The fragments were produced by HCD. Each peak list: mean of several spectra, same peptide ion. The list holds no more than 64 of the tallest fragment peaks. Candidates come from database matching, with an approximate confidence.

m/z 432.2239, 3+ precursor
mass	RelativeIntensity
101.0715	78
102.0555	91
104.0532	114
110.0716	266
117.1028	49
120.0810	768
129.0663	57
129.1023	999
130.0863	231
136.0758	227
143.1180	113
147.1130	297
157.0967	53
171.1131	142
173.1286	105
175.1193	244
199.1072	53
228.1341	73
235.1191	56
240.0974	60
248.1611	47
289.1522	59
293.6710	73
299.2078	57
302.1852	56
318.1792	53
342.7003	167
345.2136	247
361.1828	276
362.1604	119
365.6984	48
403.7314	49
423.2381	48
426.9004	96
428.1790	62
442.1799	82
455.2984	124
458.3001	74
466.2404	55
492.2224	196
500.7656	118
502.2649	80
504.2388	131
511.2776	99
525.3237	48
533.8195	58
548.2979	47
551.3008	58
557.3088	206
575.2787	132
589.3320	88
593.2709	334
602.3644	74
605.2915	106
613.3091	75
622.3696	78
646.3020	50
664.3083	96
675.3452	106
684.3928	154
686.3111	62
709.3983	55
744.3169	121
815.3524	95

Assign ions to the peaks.
imm. Q = 101.0715; imm. E = 102.0555; imm. M = 104.0532; imm. F = 120.0810; y1 = 175.1193; y3 = 361.1828; y4 = 492.2224; y5 = 593.2709; y6-H2O = 646.3020; y6 = 664.3083

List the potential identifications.
VKQQFATMGER
Reliability: 0.99

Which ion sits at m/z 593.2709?
Identity of m/z 593.2709: y5 - the last 5 residues (TMGER), charge 1+.

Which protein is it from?
Siroheme synthase (cysG, P0AEA8), residues 165 to 175.

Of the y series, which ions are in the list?
y1, y3, y4, y5 and y6.